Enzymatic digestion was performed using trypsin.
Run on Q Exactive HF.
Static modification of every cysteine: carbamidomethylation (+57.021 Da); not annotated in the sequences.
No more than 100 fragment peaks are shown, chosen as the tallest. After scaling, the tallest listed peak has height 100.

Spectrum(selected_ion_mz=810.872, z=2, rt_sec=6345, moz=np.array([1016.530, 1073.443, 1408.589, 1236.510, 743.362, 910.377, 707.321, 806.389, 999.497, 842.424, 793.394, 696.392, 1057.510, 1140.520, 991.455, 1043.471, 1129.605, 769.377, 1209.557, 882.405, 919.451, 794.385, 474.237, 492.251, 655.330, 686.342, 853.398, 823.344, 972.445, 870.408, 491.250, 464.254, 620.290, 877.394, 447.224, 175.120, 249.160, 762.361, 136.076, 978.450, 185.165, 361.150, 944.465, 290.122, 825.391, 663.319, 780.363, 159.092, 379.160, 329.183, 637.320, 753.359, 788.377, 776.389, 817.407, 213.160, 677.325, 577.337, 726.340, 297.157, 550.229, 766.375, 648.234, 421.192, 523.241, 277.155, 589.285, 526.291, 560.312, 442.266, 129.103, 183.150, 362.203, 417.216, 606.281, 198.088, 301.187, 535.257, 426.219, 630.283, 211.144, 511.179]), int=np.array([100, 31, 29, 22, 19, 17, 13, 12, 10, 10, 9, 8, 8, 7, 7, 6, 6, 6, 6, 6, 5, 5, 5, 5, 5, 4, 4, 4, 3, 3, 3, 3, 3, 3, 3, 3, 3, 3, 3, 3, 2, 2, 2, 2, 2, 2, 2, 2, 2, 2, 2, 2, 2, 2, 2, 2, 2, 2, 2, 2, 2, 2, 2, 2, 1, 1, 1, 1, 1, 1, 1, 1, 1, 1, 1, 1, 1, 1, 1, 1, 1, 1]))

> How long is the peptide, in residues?
The peptide is 13 residues long.

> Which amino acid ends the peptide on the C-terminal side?
Arginine, i.e. R.

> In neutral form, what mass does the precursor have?
1619.729 Da, from (m/z − 1.00728) × 2.

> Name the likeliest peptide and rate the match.
VIATYYSCIEMDR, 99%

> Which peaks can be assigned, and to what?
{"175.120": "y1", "421.192": "y3", "550.229": "y4", "663.319": "y5", "823.344": "y6", "910.377": "y7", "1073.443": "y8", "1236.510": "y9", "1408.589": "y11", "213.160": "b2", "185.165": "a2", "136.076": "imm. Y"}
Further peaks fit a co-eluting peptide: LYGSAIPIVSEENTK/2 at m/z 810.93, with b2 277.155, y3 362.203, y4 491.250, y5 620.290, y6 707.321, y7 806.389, y9 1016.530